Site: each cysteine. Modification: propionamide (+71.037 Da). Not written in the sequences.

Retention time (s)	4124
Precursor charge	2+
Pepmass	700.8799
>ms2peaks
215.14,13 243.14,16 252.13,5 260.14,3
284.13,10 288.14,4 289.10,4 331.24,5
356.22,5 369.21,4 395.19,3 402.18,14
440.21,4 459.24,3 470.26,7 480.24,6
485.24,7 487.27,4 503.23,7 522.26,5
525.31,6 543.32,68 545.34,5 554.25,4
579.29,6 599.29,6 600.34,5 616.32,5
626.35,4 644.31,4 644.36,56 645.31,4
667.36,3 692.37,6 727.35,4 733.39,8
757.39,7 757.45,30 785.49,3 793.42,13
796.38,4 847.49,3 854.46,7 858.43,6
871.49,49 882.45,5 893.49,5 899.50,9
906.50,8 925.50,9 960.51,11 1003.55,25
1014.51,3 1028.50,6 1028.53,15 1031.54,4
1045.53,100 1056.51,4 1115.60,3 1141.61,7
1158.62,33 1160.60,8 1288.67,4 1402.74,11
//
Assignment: LEICNLTPDALK, probability 0.99
Chemical formula: C61H105N15O20S; Share of listed intensity explained: 65%; Bonds covered: 7 of 11; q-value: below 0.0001; Observed mass: 1399.745 Da; Order not fixed by the main ion series: L1-E2, P8-D9, A10-K12
Fragment ions: a2 at 215.14, b2 at 243.14, int(IC-CO) at 260.14, int(IC) at 288.14, int(CN) at 289.10, y3 at 331.24, b3 at 356.22, int(ICN) at 402.18, int(CNLT) at 503.23, y5-H2O at 525.31, y5 at 543.32, a5 at 616.32, y6-H2O at 626.35, b5 at 644.31, y6 at 644.36, parent-NH3++ at 692.37, b6 at 757.39, y7 at 757.45, y8-NH3 at 854.46, b7 at 858.43, y8 at 871.49, y9-NH3 at 1028.50, y9 at 1045.53, y10-NH3 at 1141.61, y10 at 1158.62

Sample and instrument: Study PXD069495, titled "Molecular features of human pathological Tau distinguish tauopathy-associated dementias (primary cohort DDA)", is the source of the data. organism=Homo sapiens. Sample details: material: cerebral cortex; clinical group: Alzheimer disease; extract: sarkosyl-insoluble fraction. enzyme=trypsin. Instrument of acquisition: timsTOF Pro.